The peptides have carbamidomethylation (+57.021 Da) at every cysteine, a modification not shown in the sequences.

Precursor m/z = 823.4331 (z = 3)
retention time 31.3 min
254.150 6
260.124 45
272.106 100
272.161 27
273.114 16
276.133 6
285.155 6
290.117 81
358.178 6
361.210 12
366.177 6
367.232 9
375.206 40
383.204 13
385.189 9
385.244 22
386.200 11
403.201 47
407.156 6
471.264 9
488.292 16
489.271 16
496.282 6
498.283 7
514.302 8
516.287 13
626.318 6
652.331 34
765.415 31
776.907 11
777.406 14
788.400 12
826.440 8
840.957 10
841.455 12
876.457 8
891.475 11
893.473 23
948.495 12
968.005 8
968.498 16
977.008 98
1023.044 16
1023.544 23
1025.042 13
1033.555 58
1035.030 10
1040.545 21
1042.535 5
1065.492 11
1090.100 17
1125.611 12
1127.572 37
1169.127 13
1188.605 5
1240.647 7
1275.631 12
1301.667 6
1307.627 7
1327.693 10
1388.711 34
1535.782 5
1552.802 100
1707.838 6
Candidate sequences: {"MSALLGNTKPGASLSFQLYQDVK": "secure, 99%"}
Modifications: none
Formula: C110H178N28O34S
Mass error: -0.3 ppm
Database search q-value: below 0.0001
Fragment annotation:
361.21,y3
489.27,y4
652.33,y5
765.42,y6
893.47,y7
1040.55,y8
1127.57,y9
1240.65,y10
1327.69,y11
1552.80,y14
776.91,y14 2+
840.96,y15 2+
891.48,y16 2+
948.50,y17 2+
977.01,y18 2+
1033.56,y19 2+
1090.10,y20 2+
1125.61,y21 2+
1169.13,y22 2+
290.12,b3
403.20,b4
516.29,b5
788.40,b8
471.26,y4-H2O
876.46,y7-NH3
1535.78,y14-NH3
968.01,y18-H2O 2+
968.50,y18-NH3 2+
1025.04,y19-NH3 2+
272.11,b3-H2O
385.19,b4-H2O
498.28,b5-H2O
375.21,a4
488.29,a5
254.15,int. SAL-H2O
272.16,int. SAL
276.13,int. FQ
285.16,int. LGN
385.24,int. SALL
407.16,int. YQD
777.41,y14 2+ 13C
841.46,y15 2+ 13C

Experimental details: Taxonomy: Myxococcus xanthus. The sample: material: cells; treatment: biotin 100 µM and cephalexin 35 µg/ml; time: 4 h; medium: 1% CTT liquid medium; extract: streptavidin enrichment of biotinylated proteins, on-bead tryptic digest. Digestion of the proteins employed trypsin. Note that the data were acquired on Orbitrap Exploris 480 with HCD fragmentation.